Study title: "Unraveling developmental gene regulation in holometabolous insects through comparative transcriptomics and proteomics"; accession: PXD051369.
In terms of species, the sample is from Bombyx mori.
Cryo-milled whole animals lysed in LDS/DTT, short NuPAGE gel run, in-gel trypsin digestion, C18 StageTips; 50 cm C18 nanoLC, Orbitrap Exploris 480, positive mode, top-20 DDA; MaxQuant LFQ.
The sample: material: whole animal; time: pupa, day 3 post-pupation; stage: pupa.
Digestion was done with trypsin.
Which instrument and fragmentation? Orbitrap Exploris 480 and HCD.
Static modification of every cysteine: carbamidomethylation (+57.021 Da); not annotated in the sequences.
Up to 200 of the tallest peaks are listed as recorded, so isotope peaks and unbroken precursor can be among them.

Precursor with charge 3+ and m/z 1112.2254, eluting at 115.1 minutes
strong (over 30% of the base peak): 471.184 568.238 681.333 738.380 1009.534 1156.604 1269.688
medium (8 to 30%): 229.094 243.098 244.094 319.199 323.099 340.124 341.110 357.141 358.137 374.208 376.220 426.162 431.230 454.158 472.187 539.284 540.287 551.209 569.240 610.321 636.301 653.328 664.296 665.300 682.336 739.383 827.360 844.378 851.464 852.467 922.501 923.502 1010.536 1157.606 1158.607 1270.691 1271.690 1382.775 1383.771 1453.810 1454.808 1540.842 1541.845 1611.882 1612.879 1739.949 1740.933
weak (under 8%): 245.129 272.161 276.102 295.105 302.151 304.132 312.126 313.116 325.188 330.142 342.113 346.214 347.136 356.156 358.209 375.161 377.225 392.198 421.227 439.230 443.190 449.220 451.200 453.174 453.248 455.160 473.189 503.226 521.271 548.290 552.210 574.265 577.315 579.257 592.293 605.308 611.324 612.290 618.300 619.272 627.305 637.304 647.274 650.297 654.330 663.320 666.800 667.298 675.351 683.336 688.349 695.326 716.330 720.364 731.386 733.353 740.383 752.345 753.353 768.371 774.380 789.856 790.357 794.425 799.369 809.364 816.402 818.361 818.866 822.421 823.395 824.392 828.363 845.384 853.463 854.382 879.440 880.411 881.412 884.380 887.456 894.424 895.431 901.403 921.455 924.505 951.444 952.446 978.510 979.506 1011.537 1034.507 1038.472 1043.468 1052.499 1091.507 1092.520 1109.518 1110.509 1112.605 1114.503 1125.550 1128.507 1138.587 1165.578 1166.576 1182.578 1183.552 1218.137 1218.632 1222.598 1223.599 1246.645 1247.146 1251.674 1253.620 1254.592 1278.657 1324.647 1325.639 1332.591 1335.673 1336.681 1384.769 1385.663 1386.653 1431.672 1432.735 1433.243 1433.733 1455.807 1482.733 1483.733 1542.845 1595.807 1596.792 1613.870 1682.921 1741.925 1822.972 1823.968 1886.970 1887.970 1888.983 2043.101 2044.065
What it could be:
* (ac)-AENNPIYGPFFGVM(ox)GAASAIIFSALGAAYGTAK: 0.99
Modifications: acetylation on the N-terminus and oxidation on M14
Molecular formula: C154H228N36O45S
Calculated mass: 3333.6380 Da
Bond coverage: 23 of 32
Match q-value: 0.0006
From protein: V-type proton ATPase proteolipid subunit (VATPc, Q1HQ99)
Protein positions: 2-34
Organism: Bombyx mori
Residues the ladder does not order: A1-E2, I6-Y7, P9-V13, G26-A27, T31-K33
Peak assignments:
ion	m/z
b4	471.184
y8	738.380
y12	1156.604
y13	1269.688
b5	568.238
y11	1009.534
b4-NH3	454.158
y5	539.284
y9	851.464
y4	376.220
b6-NH3	664.296
y13+i	1270.691
y12+i	1157.606
y6	610.321
y10	922.501
y8+i	739.383
y14	1382.775
b4+i	472.187
y11+i	1010.536
internal ENN	358.137
b3	357.141
internal NN	229.094
y14+i	1383.771
y16	1540.842
y9+i	852.467
y3	319.199
internal EN	244.094
y16+i	1541.845
b2	243.098
b5-NH3	551.209
y17	1611.882
y10+i	923.502
y17+i	1612.879
y15	1453.810
b7-NH3	827.360
internal PIY	374.208
y12+2i	1158.607
internal ENN-H2O	340.124
y5+i	540.287
y19	1739.949
b6-NH3+i	665.300
b5+i	569.240
internal PIYG	431.230
y15+i	1454.808
b7	844.378
y13+2i	1271.690
a4	443.190
b4-H2O	453.174
y6+i	611.324
y8+2i	740.383
internal NPI	325.188
internal M(ox)GA	276.102
b4-NH3+i	455.160
b8-NH3	884.380
y14+2i	1384.769
y16+2i	1542.845
internal GPFF	449.220
y20+i	1887.970
internal GVM(ox)	304.132
y20	1886.970
b7+i	845.384
y11+2i	1011.537
y4-H2O	358.209
internal PFFGV	548.290
internal PF	245.129
internal PIYGPF	675.351
internal GPF	302.151
y8-H2O	720.364
y20-CH4SO+i	1823.968
y4+i	377.225
y29²⁺	1432.735
y20-CH4SO	1822.972
y17+2i	1613.870
y29²⁺+2i	1433.733
b7-NH3+i	828.363
internal NNPI	439.230
b10-NH3	1128.507
b5-NH3+i	552.210
b13-NH3	1431.672
y12-H2O	1138.587
y29²⁺+i	1433.243
internal PFFGVM(ox)	695.326
internal FGVM(ox)	451.200
y9+2i	853.463
b8	901.403
y13-H2O	1251.674
y18	1682.921
y15+2i	1455.807
internal SAI	272.161
internal PFF	392.198
y10+2i	924.505
b12-NH3	1332.591
b4+2i	473.189
y20+2i	1888.983
y5-H2O	521.271